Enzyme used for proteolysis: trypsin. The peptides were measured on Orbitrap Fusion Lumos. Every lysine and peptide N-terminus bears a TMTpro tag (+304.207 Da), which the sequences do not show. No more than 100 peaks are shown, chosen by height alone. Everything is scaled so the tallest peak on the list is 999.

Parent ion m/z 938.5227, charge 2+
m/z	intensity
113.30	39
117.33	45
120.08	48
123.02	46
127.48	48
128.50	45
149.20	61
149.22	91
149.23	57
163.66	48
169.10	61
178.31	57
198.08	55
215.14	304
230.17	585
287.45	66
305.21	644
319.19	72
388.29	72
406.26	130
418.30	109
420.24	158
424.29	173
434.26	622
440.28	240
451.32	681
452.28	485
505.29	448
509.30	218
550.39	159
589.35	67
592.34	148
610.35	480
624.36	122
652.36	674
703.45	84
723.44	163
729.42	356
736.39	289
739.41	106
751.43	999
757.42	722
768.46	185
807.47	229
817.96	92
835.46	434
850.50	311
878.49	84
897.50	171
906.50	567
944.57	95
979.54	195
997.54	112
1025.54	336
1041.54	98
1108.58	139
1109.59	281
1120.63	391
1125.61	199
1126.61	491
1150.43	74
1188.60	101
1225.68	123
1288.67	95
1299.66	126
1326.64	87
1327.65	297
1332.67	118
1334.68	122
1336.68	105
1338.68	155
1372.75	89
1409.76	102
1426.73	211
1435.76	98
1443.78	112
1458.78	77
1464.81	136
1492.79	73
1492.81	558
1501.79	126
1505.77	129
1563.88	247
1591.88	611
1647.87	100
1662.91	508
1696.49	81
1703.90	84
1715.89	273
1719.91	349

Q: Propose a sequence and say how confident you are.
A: EAFVVEEW[+31.9898]VK
Confidence: 90%

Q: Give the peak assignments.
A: immonium F at 120.08, tag ion at 305.21, a(1) at 406.26, b(1) at 434.26, y(1) at 451.32, b(2) at 505.29, y(2) at 550.39, a(3) at 624.36, b(3) at 652.36, b(4) at 751.43, y(3) at 768.46, b(5) at 850.50, y(4) at 897.50, b(6) at 979.54, b(7) at 1108.58, y(6) at 1125.61, b(8) at 1326.64

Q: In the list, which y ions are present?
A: y1, y2, y3, y4 and y6.

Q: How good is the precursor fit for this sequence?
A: Expected m/z 938.5210; deviation +1.8 ppm.